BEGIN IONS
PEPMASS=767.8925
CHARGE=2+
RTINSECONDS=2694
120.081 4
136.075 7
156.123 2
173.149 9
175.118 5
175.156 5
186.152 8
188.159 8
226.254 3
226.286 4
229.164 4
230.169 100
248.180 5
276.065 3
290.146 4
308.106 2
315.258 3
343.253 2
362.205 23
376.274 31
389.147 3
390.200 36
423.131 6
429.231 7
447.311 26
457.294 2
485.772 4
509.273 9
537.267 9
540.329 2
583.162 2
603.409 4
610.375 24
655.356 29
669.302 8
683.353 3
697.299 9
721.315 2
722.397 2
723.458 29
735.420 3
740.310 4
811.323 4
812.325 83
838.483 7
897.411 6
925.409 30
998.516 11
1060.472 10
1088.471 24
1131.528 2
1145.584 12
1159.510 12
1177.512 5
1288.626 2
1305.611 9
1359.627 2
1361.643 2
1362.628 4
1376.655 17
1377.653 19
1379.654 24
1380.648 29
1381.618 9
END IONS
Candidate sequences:
1. (tmt)-C(cam)FC(cam)DLYAK(tmt) (99%)
Formula: C63[13C]8H109N13[15N]2O18S2 | Calculated monoisotopic mass: 1533.7726 Da | Share of listed intensity explained: 67% | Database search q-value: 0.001 | Protein's organism: Homo sapiens | Neutral mass: 1533.770 Da
Ion assignments: tag ion 230.169, b4 812.325, b1 390.200, y1 376.274, b5 925.409, y4 723.458, y2 447.311, b6 1088.471, y3 610.375, a1 362.205, b7 1159.510, y7 1145.584, y6 998.516, a6 1060.472, a2 509.273, b2 537.267, b3 697.299, a3 669.302, Imm-Y 136.075, y5 838.483, FC(cam)D internal 423.131, a5 897.411, Imm-F 120.081, C(cam)DL internal 389.147, C(cam)D internal 276.065, FC(cam) internal 308.106

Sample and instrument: Source species: Homo sapiens. Experimental condition: strain: SaOS-2; material: osteosarcoma cells; tmt mix: MST4 overexpression and empty vector control, three replicates each. Peptides were generated by digestion with trypsin. Spectra were recorded on Orbitrap Fusion using HCD fragmentation.